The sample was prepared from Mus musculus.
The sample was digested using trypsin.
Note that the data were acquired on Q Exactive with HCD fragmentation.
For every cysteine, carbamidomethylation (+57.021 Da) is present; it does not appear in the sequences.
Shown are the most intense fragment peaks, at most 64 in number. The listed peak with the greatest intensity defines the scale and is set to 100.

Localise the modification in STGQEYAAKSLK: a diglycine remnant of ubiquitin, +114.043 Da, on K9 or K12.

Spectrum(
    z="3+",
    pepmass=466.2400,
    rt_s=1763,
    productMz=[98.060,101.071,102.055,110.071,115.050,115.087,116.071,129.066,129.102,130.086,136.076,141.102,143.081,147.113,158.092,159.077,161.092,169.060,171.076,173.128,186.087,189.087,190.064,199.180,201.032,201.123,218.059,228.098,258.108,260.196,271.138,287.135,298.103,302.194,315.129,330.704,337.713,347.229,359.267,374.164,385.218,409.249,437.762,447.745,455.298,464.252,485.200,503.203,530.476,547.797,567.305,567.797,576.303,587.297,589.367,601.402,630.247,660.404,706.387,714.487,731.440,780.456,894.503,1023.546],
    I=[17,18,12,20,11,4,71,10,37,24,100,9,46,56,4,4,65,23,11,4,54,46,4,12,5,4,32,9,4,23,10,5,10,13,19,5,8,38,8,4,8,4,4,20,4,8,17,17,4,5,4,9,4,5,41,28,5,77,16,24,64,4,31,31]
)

The site is K9: STGQEYAAK[+114.0429]SLK. K9, not K12, is consistent with y1 at 147.113, y2 at 260.196 and y3 at 347.229.

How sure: high
Peaks accounted for: 136.076 imm. Y, 660.404 y5, 161.092 a2, 731.440 y6, 147.113 y1, 186.087 GQ internal, 143.081 AA internal, 189.087 b2, 589.367 y4, 347.229 y3, 129.102 y1-H2O, 894.503 y7, 1023.546 y8, 130.086 y1-NH3, 260.196 y2, 315.129 GQE internal, 101.071 imm. Q, 485.200 b5-H2O, 102.055 imm. E, 171.076 b2-H2O, 567.797 y9-NH3²⁺, 228.098 b3-H2O, 385.218 AAK[+114.0429] internal, 330.704 y5²⁺, 287.135 TGQ internal, 115.087 AA-CO internal, 159.077 TG internal, 201.123 SL internal, 158.092 GQ-CO internal, 576.303 y9²⁺, 374.164 b4, 173.128 SL-CO internal, 258.108 QE internal, 567.305 y9-H2O²⁺